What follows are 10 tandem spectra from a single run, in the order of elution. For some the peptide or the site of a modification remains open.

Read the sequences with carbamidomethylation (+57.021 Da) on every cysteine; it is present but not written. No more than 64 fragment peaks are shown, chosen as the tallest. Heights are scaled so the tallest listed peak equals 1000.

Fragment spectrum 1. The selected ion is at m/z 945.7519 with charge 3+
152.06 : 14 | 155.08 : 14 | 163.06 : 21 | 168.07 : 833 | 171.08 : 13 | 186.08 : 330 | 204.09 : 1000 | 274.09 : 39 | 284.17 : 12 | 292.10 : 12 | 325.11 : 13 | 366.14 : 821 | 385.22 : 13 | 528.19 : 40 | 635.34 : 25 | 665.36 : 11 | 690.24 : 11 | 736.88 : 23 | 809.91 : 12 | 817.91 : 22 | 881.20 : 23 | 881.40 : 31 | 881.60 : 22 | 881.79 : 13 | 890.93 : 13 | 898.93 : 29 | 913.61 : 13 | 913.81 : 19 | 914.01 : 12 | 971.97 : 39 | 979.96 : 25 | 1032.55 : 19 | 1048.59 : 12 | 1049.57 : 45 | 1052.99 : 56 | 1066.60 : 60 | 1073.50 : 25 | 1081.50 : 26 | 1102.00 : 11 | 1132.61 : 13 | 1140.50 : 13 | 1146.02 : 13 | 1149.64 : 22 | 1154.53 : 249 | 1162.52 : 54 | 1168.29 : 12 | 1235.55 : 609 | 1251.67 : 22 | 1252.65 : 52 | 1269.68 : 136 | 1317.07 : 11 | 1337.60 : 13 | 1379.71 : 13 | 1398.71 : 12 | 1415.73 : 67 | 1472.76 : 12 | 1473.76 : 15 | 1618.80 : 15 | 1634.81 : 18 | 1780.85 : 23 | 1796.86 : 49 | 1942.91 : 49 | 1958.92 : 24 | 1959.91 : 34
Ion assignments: 284.17: y2 | 385.22: y3 | 665.36: b6-NH3 | 168.07: oxonium HexNAc-2H2O | 186.08: oxonium HexNAc-H2O | 204.09: oxonium HexNAc | 366.14: oxonium HexHexNAc | 528.19: oxonium Hex2HexNAc | 635.34: Y1(2+) | 736.88: Y2(2+) | 809.91: Y2+Fuc(2+) | 817.91: Y3(2+) | 898.93: Y4(2+) | 979.96: Y5(2+) | 1066.60: Y0 | 1269.68: Y1 | 1415.73: Y1+Fuc | 1472.76: Y2 | 1618.80: Y2+Fuc | 1634.81: Y3 | 1796.86: Y4 | 1958.92: Y5 | 1473.76: Y2 isotope
Possible identities:
1. QVIQNVTHK with an N-glycan of about 1769 Da, composition not settled	probable, 90%

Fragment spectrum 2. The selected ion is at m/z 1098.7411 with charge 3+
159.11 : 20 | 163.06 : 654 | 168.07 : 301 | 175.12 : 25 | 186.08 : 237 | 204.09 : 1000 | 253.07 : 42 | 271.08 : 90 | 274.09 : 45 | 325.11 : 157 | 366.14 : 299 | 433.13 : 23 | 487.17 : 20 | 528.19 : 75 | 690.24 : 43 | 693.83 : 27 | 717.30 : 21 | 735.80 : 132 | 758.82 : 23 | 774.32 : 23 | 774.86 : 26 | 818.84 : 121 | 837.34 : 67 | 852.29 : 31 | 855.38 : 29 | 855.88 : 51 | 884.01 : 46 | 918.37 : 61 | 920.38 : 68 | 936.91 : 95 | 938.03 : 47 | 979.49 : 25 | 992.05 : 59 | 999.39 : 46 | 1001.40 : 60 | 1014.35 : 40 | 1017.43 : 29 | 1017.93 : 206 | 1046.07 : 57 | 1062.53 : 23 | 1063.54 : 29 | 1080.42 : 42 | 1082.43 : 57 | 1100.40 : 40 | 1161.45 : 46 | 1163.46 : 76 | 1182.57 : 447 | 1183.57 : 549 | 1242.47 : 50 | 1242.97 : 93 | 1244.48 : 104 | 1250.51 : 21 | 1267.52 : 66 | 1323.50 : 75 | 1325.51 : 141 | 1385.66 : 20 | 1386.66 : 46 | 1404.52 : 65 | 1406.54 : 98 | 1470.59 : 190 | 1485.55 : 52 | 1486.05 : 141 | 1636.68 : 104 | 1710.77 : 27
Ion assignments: 717.30: y6 | 774.32: y7 | 168.07: oxonium HexNAc-2H2O | 186.08: oxonium HexNAc-H2O | 204.09: oxonium HexNAc | 366.14: oxonium HexHexNAc | 528.19: oxonium Hex2HexNAc | 735.80: Y1(2+) | 837.34: Y2(2+) | 918.37: Y3(2+) | 999.39: Y4(2+) | 1080.42: Y5(2+) | 1267.52: Y0 | 1470.59: Y1
Possible identities:
1. MNFTGGDTCHK carrying about 2027 Da of N-glycan of unsettled composition	probable, 90%

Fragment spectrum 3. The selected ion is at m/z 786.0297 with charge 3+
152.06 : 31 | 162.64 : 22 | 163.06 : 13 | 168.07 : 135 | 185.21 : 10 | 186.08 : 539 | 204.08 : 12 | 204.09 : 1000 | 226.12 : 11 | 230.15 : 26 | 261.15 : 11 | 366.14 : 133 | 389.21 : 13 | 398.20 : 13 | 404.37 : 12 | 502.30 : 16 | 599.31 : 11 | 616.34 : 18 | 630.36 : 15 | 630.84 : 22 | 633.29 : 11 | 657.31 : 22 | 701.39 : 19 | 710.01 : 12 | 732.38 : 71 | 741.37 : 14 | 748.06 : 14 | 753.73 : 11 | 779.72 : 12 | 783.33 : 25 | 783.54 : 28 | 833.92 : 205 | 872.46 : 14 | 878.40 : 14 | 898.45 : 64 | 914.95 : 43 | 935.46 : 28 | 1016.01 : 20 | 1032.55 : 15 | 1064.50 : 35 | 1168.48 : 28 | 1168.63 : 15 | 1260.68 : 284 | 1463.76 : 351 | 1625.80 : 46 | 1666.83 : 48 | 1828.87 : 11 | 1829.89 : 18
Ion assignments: 261.15: y2 | 389.21: y3 | 502.30: y4 | 616.34: y5 | 1032.55: y9 | 872.46: b8 | 599.31: y5-NH3 | 741.37: b7-H2O | 168.07: oxonium HexNAc-2H2O | 186.08: oxonium HexNAc-H2O | 204.09: oxonium HexNAc | 366.14: oxonium HexHexNAc | 630.84: Y0(2+) | 732.38: Y1(2+) | 1260.68: Y0 | 1463.76: Y1
Possible identities:
1. VETTTLNIQNK with O-linked sugar of composition HexNAc3Hex3 (+1095.397 Da) (unlocalised)	probable, 90%

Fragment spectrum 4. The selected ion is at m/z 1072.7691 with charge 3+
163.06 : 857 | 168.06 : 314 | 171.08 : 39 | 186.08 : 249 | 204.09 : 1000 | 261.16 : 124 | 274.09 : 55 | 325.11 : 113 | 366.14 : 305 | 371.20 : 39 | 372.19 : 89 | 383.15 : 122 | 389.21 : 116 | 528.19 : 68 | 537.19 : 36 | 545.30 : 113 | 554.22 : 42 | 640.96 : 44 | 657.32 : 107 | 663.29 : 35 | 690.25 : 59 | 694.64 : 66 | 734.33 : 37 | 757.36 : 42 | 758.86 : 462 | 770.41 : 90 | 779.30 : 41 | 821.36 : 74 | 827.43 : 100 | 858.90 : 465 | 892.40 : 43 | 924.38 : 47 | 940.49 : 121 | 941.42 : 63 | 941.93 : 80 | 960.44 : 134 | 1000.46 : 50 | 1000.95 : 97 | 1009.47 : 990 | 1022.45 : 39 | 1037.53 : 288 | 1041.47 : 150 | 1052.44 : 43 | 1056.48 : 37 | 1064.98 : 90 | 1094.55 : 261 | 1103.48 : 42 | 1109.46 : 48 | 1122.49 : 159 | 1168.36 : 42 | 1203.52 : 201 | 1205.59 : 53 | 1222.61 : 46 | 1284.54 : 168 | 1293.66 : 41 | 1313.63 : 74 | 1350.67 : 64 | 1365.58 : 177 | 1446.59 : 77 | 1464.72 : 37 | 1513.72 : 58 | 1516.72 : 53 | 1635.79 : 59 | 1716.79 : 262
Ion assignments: 663.29: y6 | 734.33: y7 | 821.36: y8 | 892.40: y9 | 1313.63: y13 | 657.32: y13(2+) | 168.06: oxonium HexNAc-2H2O | 186.08: oxonium HexNAc-H2O | 204.09: oxonium HexNAc | 366.14: oxonium HexHexNAc | 528.19: oxonium Hex2HexNAc | 694.64: Y3(3+) | 757.36: Y0(2+) | 858.90: Y1(2+) | 960.44: Y2(2+) | 1041.47: Y3(2+) | 1122.49: Y4(2+) | 1203.52: Y5(2+) | 1513.72: Y0 | 1716.79: Y1
Possible identities:
1. AEPPLN(HexNAc2Hex8)ASASDQGEK	probable, 90%
Formula: C126H206N20O76 | Precursor mass error: -0.5 ppm | Order not shown by the fragments: A1-E2, P3-N6, S10-K15

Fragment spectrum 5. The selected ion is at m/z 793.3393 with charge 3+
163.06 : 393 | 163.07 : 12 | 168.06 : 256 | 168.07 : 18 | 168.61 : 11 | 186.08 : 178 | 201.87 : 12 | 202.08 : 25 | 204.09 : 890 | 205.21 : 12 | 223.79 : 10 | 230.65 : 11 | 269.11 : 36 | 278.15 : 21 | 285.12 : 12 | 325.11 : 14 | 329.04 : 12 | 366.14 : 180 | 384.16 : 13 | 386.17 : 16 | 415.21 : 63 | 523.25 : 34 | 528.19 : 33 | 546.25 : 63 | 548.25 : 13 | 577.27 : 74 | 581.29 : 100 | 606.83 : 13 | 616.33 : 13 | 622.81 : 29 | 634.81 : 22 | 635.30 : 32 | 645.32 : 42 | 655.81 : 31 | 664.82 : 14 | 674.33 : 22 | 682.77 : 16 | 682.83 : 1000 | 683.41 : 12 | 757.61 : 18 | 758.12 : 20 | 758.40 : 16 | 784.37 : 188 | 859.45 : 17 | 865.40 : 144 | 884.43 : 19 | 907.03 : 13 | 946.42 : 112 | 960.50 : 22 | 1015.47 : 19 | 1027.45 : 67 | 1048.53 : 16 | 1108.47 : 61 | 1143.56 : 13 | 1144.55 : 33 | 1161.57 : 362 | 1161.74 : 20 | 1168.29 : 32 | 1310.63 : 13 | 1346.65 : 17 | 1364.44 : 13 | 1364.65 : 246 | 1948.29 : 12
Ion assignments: 278.15: y2 | 415.21: y3 | 546.25: y4 | 645.32: y5 | 758.40: y6 | 859.45: y7 | 960.50: y8 | 202.08: b2 | 616.33: b6 | 884.43: b8 | 1015.47: b9 | 285.12: b3-H2O | 386.17: b4-H2O | 168.06: oxonium HexNAc-2H2O | 186.08: oxonium HexNAc-H2O | 204.09: oxonium HexNAc | 366.14: oxonium HexHexNAc | 523.25: Y2(3+) | 528.19: oxonium Hex2HexNAc | 577.27: Y3(3+) | 581.29: Y0(2+) | 682.83: Y1(2+) | 784.37: Y2(2+) | 865.40: Y3(2+) | 946.42: Y4(2+) | 1027.45: Y5(2+) | 1161.57: Y0 | 1364.65: Y1 | 269.11: int(MH)
Possible identities:
1. N(HexNAc2Hex5)STTLVMHMK	probable, 90%
Formula: C94H160N16O50S2 | Precursor mass error: +2.1 ppm | Order not shown by the fragments: N1-S2

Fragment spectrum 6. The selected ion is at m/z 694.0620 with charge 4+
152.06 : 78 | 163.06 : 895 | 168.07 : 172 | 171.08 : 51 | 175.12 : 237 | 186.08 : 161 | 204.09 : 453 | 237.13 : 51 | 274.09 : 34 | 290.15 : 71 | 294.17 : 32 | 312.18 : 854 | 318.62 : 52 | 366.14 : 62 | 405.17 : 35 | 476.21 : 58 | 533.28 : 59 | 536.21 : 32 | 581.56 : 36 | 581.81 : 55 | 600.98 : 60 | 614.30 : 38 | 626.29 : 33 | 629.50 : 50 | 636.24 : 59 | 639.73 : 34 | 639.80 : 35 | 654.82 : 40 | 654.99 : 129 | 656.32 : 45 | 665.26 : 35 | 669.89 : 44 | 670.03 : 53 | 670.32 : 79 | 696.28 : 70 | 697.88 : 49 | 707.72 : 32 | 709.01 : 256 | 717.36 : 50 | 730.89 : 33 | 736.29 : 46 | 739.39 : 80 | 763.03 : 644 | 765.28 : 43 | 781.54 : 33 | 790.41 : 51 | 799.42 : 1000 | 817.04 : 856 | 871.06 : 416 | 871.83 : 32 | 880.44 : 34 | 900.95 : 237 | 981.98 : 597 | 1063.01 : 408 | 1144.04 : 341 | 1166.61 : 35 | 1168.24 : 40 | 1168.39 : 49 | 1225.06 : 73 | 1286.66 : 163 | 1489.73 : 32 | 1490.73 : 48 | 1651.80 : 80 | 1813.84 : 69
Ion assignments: 175.12: y1 | 312.18: y2 | 294.17: y2-H2O | 533.28: b9-H2O(2+) | 168.07: oxonium HexNAc-2H2O | 186.08: oxonium HexNAc-H2O | 204.09: oxonium HexNAc | 366.14: oxonium HexHexNAc | 600.98: Y2(3+) | 654.99: Y3(3+) | 697.88: Y0(2+) | 709.01: Y4(3+) | 763.03: Y5(3+) | 799.42: Y1(2+) | 900.95: Y2(2+) | 981.98: Y3(2+) | 1063.01: Y4(2+) | 1144.04: Y5(2+)
Possible identities:
1. REQIN(HexNAc2Hex6)ITLDHR	probable, 90%
Formula: C110H185N23O59 | Precursor mass error: +0.2 ppm | Order not shown by the fragments: R1-D9

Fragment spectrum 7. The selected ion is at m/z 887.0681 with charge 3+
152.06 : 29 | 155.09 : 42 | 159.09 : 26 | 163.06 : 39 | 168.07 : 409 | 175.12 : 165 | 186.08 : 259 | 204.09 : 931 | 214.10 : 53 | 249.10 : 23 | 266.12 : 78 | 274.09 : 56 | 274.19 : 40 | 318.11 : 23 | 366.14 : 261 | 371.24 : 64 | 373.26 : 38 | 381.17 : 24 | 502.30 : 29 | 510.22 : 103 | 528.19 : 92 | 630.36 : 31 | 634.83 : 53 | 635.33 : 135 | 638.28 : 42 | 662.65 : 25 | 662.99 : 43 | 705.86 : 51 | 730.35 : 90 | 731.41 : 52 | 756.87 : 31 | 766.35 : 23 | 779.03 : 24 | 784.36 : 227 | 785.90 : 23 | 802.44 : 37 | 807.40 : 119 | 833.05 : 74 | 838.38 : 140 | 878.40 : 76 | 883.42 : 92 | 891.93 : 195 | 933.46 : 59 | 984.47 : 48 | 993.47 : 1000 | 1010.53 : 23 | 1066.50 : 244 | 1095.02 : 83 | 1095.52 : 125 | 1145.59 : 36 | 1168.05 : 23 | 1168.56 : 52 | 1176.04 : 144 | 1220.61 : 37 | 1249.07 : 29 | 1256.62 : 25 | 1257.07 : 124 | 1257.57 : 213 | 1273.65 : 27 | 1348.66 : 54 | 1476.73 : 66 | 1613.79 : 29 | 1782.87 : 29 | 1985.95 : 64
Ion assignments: 175.12: y1 | 274.19: y2 | 373.26: y3 | 502.30: y4 | 630.36: y5 | 731.41: y6 | 802.44: y7 | 1145.59: y10 | 1273.65: y11 | 705.86: y12(2+) | 510.22: b3 | 638.28: b4 | 766.35: b5 | 1256.62: y11-NH3 | 168.07: oxonium HexNAc-2H2O | 186.08: oxonium HexNAc-H2O | 204.09: oxonium HexNAc | 366.14: oxonium HexHexNAc | 528.19: oxonium Hex2HexNAc | 662.65: Y1(3+) | 730.35: Y2(3+) | 779.03: Y2+Fuc(3+) | 784.36: Y3(3+) | 838.38: Y4(3+) | 891.93: Y0(2+) | 993.47: Y1(2+) | 1066.50: Y1+Fuc(2+) | 1095.02: Y2(2+) | 1168.05: Y2+Fuc(2+) | 1176.04: Y3(2+) | 1257.07: Y4(2+) | 1782.87: Y0 | 1985.95: Y1 | 266.12: int(HQ) | 159.09: imm. W | 662.99: Y1(3+) isotope | 1095.52: Y2(2+) isotope | 1257.57: Y4(2+) isotope
Possible identities:
1. WWHQQTN(HexNAc2Hex2Fuc1)ATQEVVR	probable, 90%
Formula: C113H171N27O47 | Precursor mass error: +0.2 ppm | Order not shown by the fragments: T6-N7

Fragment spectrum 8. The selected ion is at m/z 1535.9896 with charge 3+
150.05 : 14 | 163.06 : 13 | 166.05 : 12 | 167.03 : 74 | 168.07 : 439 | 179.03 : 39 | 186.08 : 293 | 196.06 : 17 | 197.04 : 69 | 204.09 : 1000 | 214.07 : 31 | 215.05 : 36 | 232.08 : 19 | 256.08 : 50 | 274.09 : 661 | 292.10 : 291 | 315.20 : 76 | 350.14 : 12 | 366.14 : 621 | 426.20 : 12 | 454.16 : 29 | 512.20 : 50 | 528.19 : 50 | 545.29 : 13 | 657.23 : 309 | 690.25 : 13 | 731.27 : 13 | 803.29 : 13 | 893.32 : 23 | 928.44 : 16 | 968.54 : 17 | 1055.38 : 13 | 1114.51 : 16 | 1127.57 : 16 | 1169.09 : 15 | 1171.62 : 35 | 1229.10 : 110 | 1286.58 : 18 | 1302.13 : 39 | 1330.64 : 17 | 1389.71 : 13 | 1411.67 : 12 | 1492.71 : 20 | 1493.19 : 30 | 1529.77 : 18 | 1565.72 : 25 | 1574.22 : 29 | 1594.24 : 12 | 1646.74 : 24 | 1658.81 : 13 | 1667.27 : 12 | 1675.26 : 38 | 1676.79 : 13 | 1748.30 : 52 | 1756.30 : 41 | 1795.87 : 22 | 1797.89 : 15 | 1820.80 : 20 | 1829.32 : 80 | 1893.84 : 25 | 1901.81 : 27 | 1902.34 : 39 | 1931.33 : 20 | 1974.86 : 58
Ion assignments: 315.20: y3 | 545.29: y5 | 968.54: y9 | 928.44: b9 | 1114.51: b11 | 1286.58: b13 | 426.20: b5-H2O | 168.07: oxonium HexNAc-2H2O | 186.08: oxonium HexNAc-H2O | 204.09: oxonium HexNAc | 274.09: oxonium NeuAc-H2O | 292.10: oxonium NeuAc | 366.14: oxonium HexHexNAc | 512.20: oxonium HexHexNAcFuc | 528.19: oxonium Hex2HexNAc | 657.23: oxonium HexHexNAcNeuAc | 1127.57: Y0(2+) | 1229.10: Y1(2+) | 1302.13: Y1+Fuc(2+) | 1330.64: Y2(2+) | 1411.67: Y3(2+) | 1492.71: Y4(2+)
Possible identities:
1. ADGTVNQIEGEATPVN(HexNAc4Hex5Fuc1NeuAc2)LTEPAK isolated at M+1	probable, 90%
Formula: C185H302N32O102 | Order not shown by the fragments: A1-E9, G10-E11, A12-T13, P14-L17, T18-E19, P20-K22

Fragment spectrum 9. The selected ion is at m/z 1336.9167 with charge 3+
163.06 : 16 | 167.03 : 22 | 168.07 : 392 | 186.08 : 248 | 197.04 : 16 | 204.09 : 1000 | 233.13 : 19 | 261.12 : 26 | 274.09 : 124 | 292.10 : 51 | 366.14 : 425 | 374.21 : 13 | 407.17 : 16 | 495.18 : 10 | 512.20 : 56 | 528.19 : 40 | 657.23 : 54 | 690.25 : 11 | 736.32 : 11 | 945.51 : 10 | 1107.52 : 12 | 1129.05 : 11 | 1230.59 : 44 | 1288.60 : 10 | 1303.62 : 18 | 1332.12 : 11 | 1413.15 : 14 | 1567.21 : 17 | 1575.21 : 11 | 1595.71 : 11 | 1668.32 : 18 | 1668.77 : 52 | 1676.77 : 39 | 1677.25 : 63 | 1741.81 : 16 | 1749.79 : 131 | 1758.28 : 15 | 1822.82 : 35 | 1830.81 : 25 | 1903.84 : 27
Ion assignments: no ion series assigned
Possible identities: no peptide assigned

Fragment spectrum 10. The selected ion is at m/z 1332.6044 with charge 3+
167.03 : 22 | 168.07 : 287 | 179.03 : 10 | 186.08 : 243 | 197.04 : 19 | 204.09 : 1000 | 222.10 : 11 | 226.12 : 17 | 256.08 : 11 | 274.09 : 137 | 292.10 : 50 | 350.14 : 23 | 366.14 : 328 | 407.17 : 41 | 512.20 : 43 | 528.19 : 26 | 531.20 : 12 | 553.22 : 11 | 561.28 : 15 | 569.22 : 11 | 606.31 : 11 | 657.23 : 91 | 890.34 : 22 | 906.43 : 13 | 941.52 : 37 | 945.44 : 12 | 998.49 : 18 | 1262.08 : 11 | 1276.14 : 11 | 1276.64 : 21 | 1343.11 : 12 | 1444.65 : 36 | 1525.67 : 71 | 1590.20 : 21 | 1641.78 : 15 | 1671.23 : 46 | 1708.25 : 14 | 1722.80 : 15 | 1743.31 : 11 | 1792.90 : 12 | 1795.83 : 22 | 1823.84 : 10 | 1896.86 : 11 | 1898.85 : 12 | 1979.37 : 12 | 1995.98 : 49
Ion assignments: no ion series assigned
Possible identities: none found

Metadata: The peptides come from proteins digested with trypsin. Ions fragmented via HCD.